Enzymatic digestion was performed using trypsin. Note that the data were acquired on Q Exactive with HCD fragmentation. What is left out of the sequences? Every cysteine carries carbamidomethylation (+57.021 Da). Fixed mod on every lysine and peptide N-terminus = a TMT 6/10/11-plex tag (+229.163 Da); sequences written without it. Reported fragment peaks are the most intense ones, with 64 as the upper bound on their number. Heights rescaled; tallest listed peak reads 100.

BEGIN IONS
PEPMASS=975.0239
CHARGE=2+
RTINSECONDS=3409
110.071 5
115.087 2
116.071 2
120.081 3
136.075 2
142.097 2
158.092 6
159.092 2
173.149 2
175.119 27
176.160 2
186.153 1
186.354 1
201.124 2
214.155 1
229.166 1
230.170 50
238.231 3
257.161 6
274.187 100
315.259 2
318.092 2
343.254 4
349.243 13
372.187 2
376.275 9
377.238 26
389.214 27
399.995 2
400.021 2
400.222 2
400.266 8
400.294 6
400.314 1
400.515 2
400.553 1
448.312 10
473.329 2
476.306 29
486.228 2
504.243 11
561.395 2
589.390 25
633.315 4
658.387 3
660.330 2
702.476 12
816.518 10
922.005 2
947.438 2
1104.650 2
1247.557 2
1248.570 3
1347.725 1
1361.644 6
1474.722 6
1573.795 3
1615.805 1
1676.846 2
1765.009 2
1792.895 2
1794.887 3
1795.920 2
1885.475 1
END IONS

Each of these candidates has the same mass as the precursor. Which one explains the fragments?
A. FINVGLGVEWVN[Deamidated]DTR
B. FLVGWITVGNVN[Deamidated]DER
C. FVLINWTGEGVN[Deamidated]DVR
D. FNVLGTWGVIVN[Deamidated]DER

Option C, FVLINWTGEGVN[Deamidated]DVR.

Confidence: 99%
Fragment matches:
y1	175.12
y2	274.19
y3	389.21
y4	504.24
y6	660.33
y9	947.44
y11	1247.56
b1	377.24
b2	476.31
b3	589.39
b4	702.48
b5	816.52
y1-NH3	158.09
y2-NH3	257.16
y3-NH3	372.19
y4-H2O	486.23
a1	349.24
a2	448.31
a3	561.40
immonium F	120.08
immonium W	159.09
intact tag	230.17
y11 M+1	1248.57